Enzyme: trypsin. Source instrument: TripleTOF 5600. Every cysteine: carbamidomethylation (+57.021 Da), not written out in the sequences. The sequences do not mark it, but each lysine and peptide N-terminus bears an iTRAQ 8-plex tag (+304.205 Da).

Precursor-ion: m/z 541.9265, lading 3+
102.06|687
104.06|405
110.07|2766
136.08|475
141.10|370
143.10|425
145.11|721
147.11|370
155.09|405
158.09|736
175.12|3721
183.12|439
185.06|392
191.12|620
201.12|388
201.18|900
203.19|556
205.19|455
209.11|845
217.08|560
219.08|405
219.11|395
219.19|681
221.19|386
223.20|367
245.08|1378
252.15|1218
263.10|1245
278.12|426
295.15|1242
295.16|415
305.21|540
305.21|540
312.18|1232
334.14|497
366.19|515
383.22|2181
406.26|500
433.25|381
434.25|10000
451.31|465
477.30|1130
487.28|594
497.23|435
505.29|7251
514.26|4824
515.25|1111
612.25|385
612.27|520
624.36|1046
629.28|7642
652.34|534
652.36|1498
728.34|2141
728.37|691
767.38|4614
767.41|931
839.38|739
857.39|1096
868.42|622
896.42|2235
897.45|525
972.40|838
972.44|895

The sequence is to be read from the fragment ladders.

With a charge of 3+, the precursor at m/z 541.9265 amounts to 1622.758 Da as a neutral molecule.

y ions: C-terminus first, starting mass water plus a proton (19.018):
y1 175.12: +156.10 = R
y2 312.18: +137.06 = H
y3 383.22: +71.04 = A
y4 514.26: +131.04 = M
y5 629.28: +115.02 = D
y6 728.34: +99.06 = V
y7 857.39: +129.05 = E
MH+ - last y ion: 766.37 = a stretch of undetermined residues

The b series goes from the N-terminus, and its starting value is a proton (1.007):
b1 434.25: +433.24 = E with the terminal +304.21
b2 505.29: +71.04 = A
b3 652.36: +147.07 = F
b4 767.38: +115.02 = D
b5 896.42: +129.04 = E

This spectrum was matched to EAFDEVDMAHR, which has a computed mass of 1622.767 Da.

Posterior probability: 99%
Fragment annotation:
  175.12 y_1
  312.18 y_2
  383.22 y_3
  514.26 y_4
  629.28 y_5
  728.34 y_6
  857.39 y_7
  972.44 y_8
  434.25 b_1
  505.29 b_2
  652.36 b_3
  767.38 b_4
  896.42 b_5
  158.09 y_1-17
  295.15 y_2-17
  366.19 y_3-17
  497.23 y_4-17
  612.25 y_5-17
  839.38 y_7-18
  487.28 b_2-18
  406.26 a_1
  477.30 a_2
  624.36 a_3
  191.12 internal AF-28
  209.11 internal AH
  217.08 internal DE-28
  219.11 internal AF
  245.08 internal DE
  263.10 internal FD
  334.14 internal AFD
  104.06 M immonium
  110.07 H immonium
  305.21 cleaved tag